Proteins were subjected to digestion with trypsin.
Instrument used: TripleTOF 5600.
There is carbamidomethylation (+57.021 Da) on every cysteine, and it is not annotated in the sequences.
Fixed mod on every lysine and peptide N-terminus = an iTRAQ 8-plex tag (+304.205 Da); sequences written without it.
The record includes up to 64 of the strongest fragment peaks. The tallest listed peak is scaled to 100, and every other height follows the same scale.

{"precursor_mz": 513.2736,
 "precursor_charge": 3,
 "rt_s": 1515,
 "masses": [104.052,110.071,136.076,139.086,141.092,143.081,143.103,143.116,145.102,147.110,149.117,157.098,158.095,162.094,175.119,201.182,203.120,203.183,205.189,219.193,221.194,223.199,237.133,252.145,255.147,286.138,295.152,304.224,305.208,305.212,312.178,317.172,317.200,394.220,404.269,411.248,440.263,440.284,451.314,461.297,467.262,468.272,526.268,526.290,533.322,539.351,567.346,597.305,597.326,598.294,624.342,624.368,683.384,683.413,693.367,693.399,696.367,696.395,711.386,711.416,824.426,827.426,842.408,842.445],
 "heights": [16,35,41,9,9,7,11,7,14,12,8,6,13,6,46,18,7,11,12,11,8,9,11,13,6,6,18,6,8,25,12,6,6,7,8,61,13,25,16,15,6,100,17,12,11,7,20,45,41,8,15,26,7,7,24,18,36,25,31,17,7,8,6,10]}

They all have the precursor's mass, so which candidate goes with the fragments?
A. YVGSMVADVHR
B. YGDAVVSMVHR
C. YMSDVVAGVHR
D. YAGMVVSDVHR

A: YVGSMVADVHR.

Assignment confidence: 99%
Interpreted peaks: 175.119: y1 +R | 312.178: y2 +H | 411.248: y3 +V | 526.268: y4 +D | 597.305: y5 +A | 696.367: y6 +V | 827.426: y7 +M | 468.272: b1 +Y | 567.346: b2 +V | 624.368: b3 +G | 711.386: b4 +S | 842.445: b5 +M | 158.095: y1-NH3 | 295.152: y2-NH3 | 394.220: y3-NH3 | 693.399: b4-H2O | 824.426: b5-H2O | 440.284: a1 | 539.351: a2 | 157.098: internal-VG | 237.133: internal-VH | 286.138: internal-VAD | 104.052: Imm-M | 110.071: Imm-H | 136.076: Imm-Y | 305.212: intact tag